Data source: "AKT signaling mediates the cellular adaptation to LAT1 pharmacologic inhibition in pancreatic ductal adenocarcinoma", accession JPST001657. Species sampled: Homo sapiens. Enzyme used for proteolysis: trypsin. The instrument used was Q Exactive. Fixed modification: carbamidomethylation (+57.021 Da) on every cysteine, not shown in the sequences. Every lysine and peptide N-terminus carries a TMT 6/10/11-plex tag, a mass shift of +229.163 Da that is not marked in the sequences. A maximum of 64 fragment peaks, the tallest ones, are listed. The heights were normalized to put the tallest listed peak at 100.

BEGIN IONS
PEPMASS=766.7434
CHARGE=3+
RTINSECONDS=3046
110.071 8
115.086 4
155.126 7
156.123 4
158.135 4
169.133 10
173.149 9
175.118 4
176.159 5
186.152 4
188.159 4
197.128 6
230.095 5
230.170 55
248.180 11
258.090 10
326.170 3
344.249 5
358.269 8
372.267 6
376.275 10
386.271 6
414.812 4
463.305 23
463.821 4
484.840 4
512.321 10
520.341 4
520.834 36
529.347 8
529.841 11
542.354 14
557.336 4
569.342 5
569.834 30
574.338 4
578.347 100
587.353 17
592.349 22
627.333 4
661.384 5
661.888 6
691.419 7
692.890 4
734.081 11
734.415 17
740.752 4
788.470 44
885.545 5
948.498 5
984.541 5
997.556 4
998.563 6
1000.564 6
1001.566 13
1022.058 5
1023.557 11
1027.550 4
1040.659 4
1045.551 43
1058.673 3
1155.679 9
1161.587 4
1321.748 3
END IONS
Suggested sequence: RKLS(+79.97)DDPCPVESK
Confidence in the match: 99%
Alternative assignments: nothing close
Mods: phosphorylation on S4; Elemental formula: C87[13C]12H168N22[15N]3O32PS; Theoretical neutral mass: 2297.2059 Da; Mass error: +1.1 ppm; Intensity explained: 61%; Species: Homo sapiens; Neutral mass: 2297.208 Da; Stretches of unproven order: L3-D6
Marked peaks: 169.133 (PV-CO internal), 197.128 (PV internal), 230.095 (PC-CO internal), 230.170 (cleaved tag), 258.090 (PC internal), 326.170 (PVE internal), 372.267 (b_2²⁺), 376.275 (y_1), 386.271 (b_1), 463.305 (y_2), 520.834 (b_5-H3PO4²⁺), 574.338 (y_3-H2O), 578.347 (b_6-H3PO4²⁺), 592.349 (y_3), 627.333 (b_6²⁺), 691.419 (y_4), 734.081 (p-H3PO4³⁺), 734.415 (p-H3PO4³⁺ iso1), 788.470 (y_5), 948.498 (y_6), 1027.550 (y_7-H2O), 1040.659 (b_5-H3PO4), 1045.551 (y_7), 1155.679 (b_6-H3PO4)